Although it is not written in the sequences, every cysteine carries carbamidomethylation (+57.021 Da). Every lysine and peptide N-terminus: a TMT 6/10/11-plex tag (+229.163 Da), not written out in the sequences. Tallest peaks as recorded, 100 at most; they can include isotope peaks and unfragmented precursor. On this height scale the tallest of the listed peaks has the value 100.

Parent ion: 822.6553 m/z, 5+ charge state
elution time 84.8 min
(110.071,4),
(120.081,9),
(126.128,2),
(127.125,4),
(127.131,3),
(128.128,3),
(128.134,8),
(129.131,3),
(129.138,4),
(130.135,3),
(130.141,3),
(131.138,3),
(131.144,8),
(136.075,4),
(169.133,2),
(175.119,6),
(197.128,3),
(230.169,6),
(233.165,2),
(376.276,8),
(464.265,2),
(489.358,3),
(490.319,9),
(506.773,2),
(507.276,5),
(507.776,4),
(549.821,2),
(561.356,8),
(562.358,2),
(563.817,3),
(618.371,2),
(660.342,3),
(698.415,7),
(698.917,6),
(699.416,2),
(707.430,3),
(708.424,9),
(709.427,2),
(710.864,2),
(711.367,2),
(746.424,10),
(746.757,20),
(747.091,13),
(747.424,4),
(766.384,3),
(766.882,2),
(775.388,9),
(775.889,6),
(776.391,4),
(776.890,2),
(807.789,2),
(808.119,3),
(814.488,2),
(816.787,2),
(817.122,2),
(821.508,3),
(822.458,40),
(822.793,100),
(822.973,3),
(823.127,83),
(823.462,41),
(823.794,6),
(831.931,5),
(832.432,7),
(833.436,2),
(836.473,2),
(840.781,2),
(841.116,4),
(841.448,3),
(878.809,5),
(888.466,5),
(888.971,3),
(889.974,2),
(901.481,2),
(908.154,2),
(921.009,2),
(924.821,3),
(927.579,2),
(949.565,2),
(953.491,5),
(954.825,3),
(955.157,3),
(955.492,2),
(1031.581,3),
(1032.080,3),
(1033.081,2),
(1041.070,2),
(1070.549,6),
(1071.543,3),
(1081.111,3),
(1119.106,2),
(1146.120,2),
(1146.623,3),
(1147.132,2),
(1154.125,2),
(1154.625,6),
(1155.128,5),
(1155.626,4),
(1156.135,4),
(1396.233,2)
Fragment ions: {"120.081": "imm F", "126.128": "reporter", "127.125": "reporter", "127.131": "reporter", "128.128": "reporter", "128.134": "reporter", "129.131": "reporter", "129.138": "reporter", "130.135": "reporter", "130.141": "reporter", "131.138": "reporter", "131.144": "reporter", "230.169": "intact tag", "376.276": "y1+", "490.319": "y2+", "561.356": "y3+", "562.358": "y3+ M+1", "660.342": "b9++", "708.424": "y4+", "709.427": "y4+ M+1", "710.864": "b10++", "711.367": "b10++ M+1", "766.384": "b11-H2O++", "766.882": "b11-H2O++ M+1", "775.388": "b11++", "775.889": "b11++ M+1", "776.391": "b11++ M+2", "776.890": "b11++ M+3", "831.931": "b12++", "832.432": "b12++ M+1", "840.781": "b17+++", "841.116": "b17+++ M+1", "841.448": "b17+++ M+2", "888.466": "b13++", "888.971": "b13++ M+1"}
Best hit: RFEETGQELTELLEEEKLSCVPVLIFANK (prob. 0.99)
Modified residues: only the fixed ones | Chemical formula: C176[13C]12H305N40[15N]3O56S | Mass error: +0.6 ppm | Bond coverage: 10 of 28 | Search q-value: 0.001 | Species: Mus musculus | Observed mass: 4108.240 Da | Order not fixed by the main ion series: R1-L9, E14-K17, L18-I25

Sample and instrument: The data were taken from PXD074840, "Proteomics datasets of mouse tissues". This one is from Mus musculus. Recorded for this sample: strain: C57BL/6N; sex: male and female mixed in TMT set. The sample was digested using trypsin. Instrument = Orbitrap Exploris 240; fragmentation = HCD.